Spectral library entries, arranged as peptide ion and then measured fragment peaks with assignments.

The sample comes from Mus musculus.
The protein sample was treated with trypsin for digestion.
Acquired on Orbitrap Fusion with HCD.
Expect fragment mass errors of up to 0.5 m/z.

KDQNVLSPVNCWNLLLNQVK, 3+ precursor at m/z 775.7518
[
714.31, 100 [y6+]
941.50, 68 [y8+]
785.23, 67 [b7+]
601.30, 67 [y5+]
488.24, 53 [y4+]
827.46, 48 [y7+]
159.06, 46 [imm W]
698.23, 39 [b6+]
981.38, 37 [b9+]
942.56, 29 [y8+ 13C]
715.36, 29 [y6+ 13C]
585.17, 28 [b5+]
767.36, 26 [b7-H2O+]
1198.48, 26 [b11+]
806.34, 25 [b14++]
130.03, 24 [y1-NH3+]
786.31, 22 [b7+ 13C]
1127.53, 22 [y9+]
311.16, 21
1344.62, 20 [y11+]
147.11, 19 [y1+]
699.14, 18 [b6+ 13C]
568.24, 18 [b5-NH3+]
828.43, 17 [y7+ 13C]
129.09, 17 [y1-H2O+]
356.19, 17 [y3-H2O+]
670.39, 16
982.42, 16 [b9+ 13C]
243.11, 16
600.22, 15 [b11++]
414.09, 15
602.22, 15 [y5+ 13C]
1199.55, 15 [b11+ 13C]
218.02, 14
1230.61, 14 [y10+]
923.62, 13
169.13, 13
1095.49, 12 [b10+]
357.24, 12
469.27, 12
246.22, 12 [y2+]
342.17, 12
228.08, 12 [y2-H2O+]
924.47, 12
1128.56, 11 [y9+ 13C]
358.12, 11
284.02, 11
586.14, 11 [b5+ 13C]
341.19, 11
599.50, 10
489.21, 10 [y4+ 13C]
801.15, 10
470.28, 10
555.58, 10
197.11, 10
201.15, 9
404.06, 9
1345.65, 9 [y11+ 13C]
518.21, 9
1002.82, 8
810.37, 7 [y7-NH3+]
1096.47, 7 [b10+ 13C]
837.65, 7
1110.49, 7 [y9-NH3+]
]
Assignment confidence: almost certain